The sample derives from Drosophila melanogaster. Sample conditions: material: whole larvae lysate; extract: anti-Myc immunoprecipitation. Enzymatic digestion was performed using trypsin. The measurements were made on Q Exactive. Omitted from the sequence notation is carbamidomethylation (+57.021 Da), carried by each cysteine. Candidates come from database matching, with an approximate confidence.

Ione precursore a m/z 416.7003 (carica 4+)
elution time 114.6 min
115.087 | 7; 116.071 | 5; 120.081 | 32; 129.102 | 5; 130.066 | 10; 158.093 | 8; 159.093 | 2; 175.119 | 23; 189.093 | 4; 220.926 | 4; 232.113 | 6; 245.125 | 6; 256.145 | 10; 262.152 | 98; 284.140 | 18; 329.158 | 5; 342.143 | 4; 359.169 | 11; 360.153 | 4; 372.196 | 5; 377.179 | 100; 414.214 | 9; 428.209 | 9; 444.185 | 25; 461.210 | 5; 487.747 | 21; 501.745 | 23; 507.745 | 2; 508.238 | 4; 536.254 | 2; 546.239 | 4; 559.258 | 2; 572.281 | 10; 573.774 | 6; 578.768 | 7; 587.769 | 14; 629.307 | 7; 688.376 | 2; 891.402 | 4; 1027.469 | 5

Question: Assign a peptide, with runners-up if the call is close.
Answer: GRDDKPWFDGLDSR
Reliability: 99%
Next best: none found

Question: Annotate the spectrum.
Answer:
- 120.081: F immonium
- 158.093: y1-NH3
- 159.093: W immonium
- 175.119: y1
- 189.093: y3^2
- 245.125: y2-NH3
- 256.145: int(PW-CO)
- 262.152: y2
- 284.140: int(PW)
- 329.158: b3
- 359.169: y3-H2O
- 360.153: y3-NH3
- 377.179: y3
- 428.209: b7^2
- 444.185: b4
- 501.745: b8^2
- 536.254: y13^3
- 546.239: int(PWFD)
- 559.258: b9^2
- 572.281: b5
- 578.768: b10-H2O^2
- 587.769: b10^2